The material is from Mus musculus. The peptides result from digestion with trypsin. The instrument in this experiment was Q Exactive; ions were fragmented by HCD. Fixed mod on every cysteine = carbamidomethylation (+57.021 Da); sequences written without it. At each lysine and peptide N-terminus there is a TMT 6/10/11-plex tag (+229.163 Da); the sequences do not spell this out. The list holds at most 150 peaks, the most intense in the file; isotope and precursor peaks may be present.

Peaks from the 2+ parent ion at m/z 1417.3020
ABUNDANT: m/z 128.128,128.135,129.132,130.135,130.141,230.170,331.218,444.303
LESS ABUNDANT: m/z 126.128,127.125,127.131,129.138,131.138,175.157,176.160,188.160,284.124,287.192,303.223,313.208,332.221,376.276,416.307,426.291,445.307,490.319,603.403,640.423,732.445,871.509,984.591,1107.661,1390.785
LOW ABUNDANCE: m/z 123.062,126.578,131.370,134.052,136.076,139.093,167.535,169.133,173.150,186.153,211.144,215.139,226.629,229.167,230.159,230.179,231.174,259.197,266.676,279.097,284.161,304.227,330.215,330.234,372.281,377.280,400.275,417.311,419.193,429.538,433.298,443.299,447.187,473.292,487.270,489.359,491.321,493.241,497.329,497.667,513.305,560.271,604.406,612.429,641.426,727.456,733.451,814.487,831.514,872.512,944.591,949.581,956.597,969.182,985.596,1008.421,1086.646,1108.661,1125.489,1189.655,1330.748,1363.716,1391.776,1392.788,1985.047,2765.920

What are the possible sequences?
TIPVSSGITSSALPADYLVEINK (confidence 99%)

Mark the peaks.
126.13: tag reporter | 127.13: tag reporter | 127.13: tag reporter | 128.13: tag reporter | 128.14: tag reporter | 129.13: tag reporter | 129.14: tag reporter | 130.14: tag reporter | 130.14: tag reporter | 131.14: tag reporter | 136.08: immonium Y | 211.14: internal-IP | 215.14: internal-IT | 230.17: tag ion | 231.17: tag ion 13C | 279.10: internal-DY | 284.12: internal-PAD | 284.16: internal-PVS | 303.22: a1 | 304.23: a1 13C | 331.22: b1 | 332.22: b1 13C | 376.28: y1 | 377.28: y1 13C | 416.31: a2 | 417.31: a2 13C | 426.29: b2-H2O | 444.30: b2 | 445.31: b2 13C | 447.19: internal-PADY | 473.29: y2-NH3 | 490.32: y2 | 491.32: y2 13C | 560.27: internal-PADYL | 603.40: y3 | 604.41: y3 13C | 612.43: a4 | 640.42: b4 | 641.43: b4 13C | 727.46: b5 | 732.45: y4 | 733.45: y4 13C | 814.49: b6 | 831.51: y5 | 871.51: b7 | 872.51: b7 13C | 944.59: y6 | 956.60: a8 | 984.59: b8 | 985.60: b8 13C | 1107.66: y7 | 1108.66: y7 13C | 1330.75: b12 | 1390.79: y10 | 1391.78: y10 13C | 1392.79: y10 13C2

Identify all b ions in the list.
b1, b2, b4, b5, b6, b7, b8 and b12.